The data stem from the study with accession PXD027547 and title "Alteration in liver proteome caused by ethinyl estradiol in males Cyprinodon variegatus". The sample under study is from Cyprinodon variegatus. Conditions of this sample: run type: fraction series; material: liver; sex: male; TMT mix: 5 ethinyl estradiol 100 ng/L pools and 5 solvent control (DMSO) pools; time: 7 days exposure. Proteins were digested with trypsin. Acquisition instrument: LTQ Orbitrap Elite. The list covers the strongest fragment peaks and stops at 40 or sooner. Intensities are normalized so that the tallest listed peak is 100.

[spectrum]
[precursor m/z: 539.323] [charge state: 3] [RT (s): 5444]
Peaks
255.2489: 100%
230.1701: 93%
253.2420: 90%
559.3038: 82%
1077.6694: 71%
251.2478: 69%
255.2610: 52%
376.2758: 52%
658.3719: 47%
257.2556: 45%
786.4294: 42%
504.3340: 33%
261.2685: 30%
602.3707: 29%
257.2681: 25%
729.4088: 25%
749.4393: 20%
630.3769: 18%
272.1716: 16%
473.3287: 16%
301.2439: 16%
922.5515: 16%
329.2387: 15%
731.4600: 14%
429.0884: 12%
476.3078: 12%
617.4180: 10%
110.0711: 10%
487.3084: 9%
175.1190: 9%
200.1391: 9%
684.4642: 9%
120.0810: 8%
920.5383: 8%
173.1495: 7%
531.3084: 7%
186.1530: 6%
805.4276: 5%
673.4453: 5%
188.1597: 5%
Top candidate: (tmt)-SGANVAGVNLQK(tmt)
Reliability: very strong
Calculated mass: 1614.9459 Da; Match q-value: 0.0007; Species: Cyprinodon variegatus
Fragment ions: 230.17: whole tag | 376.28: y(1)+ | 487.31: y(2)-NH3+ | 504.33: y(2)+ | 531.31: a(4)+ | 559.30: b(4)+ | 617.42: y(3)+ | 630.38: a(5)+ | 658.37: b(5)+ | 729.41: b(6)+ | 731.46: y(4)+ | 786.43: b(7)+